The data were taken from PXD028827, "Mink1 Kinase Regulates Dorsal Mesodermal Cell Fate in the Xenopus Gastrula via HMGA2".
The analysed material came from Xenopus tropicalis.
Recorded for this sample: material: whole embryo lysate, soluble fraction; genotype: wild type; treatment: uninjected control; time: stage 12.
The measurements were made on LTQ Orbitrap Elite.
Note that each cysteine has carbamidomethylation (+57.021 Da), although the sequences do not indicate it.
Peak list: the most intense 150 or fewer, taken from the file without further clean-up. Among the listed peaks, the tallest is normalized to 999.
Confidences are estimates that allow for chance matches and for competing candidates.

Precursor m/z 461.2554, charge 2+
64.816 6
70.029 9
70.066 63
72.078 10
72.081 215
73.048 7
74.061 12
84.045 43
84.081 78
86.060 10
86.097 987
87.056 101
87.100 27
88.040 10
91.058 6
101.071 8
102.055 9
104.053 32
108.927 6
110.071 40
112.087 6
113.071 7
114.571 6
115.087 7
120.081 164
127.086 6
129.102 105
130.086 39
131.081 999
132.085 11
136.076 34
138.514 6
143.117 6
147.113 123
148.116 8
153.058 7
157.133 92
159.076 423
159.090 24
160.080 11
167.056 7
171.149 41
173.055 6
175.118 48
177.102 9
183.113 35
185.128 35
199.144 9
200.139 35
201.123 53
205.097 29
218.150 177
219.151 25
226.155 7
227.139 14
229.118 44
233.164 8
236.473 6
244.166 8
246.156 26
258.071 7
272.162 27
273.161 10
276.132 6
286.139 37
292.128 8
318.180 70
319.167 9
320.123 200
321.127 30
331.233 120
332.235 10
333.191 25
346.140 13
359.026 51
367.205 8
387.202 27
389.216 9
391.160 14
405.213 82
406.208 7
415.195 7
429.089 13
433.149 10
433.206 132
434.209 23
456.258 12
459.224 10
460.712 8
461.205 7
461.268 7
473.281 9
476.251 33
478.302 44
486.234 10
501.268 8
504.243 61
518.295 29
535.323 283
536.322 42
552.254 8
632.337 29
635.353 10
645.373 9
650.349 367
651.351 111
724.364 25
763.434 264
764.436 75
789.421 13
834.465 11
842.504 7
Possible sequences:
* SALN(+0.98)GFLAK | 0.99
PTMs: deamidation on N4
Elemental formula: C42H68N10O13
Monoisotopic mass: 920.4967 Da
Mass error: -0.5 ppm
Matched intensity: 79%
Observed mass: 920.496 Da
Order taken from the database: none
Interpreted peaks: imm. K-NH3 = 84.08, imm. L/I = 86.10, imm. L/I+i = 87.10, imm. F = 120.08, y1-H2O = 129.10, y1-NH3 = 130.09, a2 = 131.08, a2+i = 132.09, y1 = 147.11, y1+i = 148.12, int AL-CO = 157.13, b2 = 159.08, b2+i = 160.08, int N(+0.98)G = 173.06, int GF-CO = 177.10, int AL = 185.13, y2-H2O = 200.14, y2-NH3 = 201.12, int GF = 205.10, y2 = 218.15, y2+i = 219.15, int LN(+0.98) = 229.12, a3 = 244.17, b3 = 272.16, b3+i = 273.16, int LN(+0.98)G = 286.14, int GFL = 318.18, int N(+0.98)GF = 320.12, int N(+0.98)GF+i = 321.13, y3 = 331.23, y3+i = 332.24, int GFLA = 389.22, int LN(+0.98)GF = 433.21, int LN(+0.98)GF+i = 434.21, y4 = 478.30, y5-NH3 = 518.30, y5 = 535.32, y5+i = 536.32, y6 = 650.35, y6+i = 651.35, y7 = 763.43, y7+i = 764.44, y8 = 834.47